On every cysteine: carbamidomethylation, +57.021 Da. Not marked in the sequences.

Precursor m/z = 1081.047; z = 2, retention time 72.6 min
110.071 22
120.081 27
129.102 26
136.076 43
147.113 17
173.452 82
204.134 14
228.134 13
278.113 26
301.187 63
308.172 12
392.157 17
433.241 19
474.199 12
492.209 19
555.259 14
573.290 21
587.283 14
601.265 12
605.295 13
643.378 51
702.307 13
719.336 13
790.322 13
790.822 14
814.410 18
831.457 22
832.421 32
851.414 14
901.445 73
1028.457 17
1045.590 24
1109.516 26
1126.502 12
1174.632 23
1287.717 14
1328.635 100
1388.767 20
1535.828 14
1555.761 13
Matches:
1) YNNYAFTLETLSTPITQGK [0.99]
Formula: C98H149N23O32; Calculated mass: 2160.0739 Da; Share of listed intensity explained: 35%; Backbone bonds with an ion: 12 of 18; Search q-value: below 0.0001; Precursor neutral mass: 2160.079 Da
Assigned peaks: 643.378 = y6+, 136.076 = Y immonium, 120.081 = F immonium, 278.113 = b2+, 129.102 = y1-H2O+, 1045.590 = y10+, 1174.632 = y11+, 831.457 = y8+, 1388.767 = y13+, 433.241 = y4+, 392.157 = b3+, 147.113 = y1+, 204.134 = y2+, 1535.828 = y14+, 1287.717 = y12+

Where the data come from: The study covers Sulfurospirillum multivorans and Sulfurospirillum cavolei NBRC 109482. Digest: trypsin. Instrument: Orbitrap Fusion, HCD.